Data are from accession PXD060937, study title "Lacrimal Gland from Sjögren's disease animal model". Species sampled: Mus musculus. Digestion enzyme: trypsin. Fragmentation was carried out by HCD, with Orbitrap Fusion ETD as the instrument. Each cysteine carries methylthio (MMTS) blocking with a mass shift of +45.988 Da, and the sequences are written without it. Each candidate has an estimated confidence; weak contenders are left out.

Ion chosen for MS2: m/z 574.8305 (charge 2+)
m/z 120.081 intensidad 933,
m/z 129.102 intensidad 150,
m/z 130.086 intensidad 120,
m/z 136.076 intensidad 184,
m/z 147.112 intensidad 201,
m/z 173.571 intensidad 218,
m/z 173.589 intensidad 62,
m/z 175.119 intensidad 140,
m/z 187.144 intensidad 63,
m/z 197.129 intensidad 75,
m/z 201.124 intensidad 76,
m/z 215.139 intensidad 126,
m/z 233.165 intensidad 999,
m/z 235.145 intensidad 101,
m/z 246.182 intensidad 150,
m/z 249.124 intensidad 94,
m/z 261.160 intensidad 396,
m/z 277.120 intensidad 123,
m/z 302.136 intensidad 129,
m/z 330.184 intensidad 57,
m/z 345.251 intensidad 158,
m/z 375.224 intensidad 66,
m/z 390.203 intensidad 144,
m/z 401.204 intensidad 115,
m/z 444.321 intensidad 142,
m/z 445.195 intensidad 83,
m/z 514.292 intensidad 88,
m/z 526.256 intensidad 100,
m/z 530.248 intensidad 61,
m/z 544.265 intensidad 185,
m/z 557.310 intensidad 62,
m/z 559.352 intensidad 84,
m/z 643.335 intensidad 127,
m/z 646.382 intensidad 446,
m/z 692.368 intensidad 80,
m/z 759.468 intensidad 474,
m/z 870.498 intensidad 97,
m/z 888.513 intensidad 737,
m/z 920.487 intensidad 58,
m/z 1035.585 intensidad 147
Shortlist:
1. LFEISDVVVK | 99%
PTMs: none | Calculated monoisotopic mass: 1147.6489 Da | Mass error: -2.1 ppm | Cleavages seen: 9 of 9 | Protein match: Phenylalanine--tRNA ligase beta subunit (Farsb, Q9WUA2) | Residues: 474-483 | Protein's organism: Mus musculus | Measured neutral mass: 1147.646 Da
Peak identities: 147.112 y1+; 246.182 y2+; 345.251 y3+; 444.321 y4+; 559.352 y5+; 646.382 y6+; 759.468 y7+; 888.513 y8+; 1035.585 y9+; 261.160 b2+; 390.203 b3+; 129.102 y1-H2O+; 130.086 y1-NH3+; 870.498 y8-H2O+; 233.165 a2+; 201.124 int IS; 249.124 int FE-CO; 277.120 int FE; 302.136 int SDV; 401.204 int SDVV; 445.195 int EISD; 120.081 imm(F)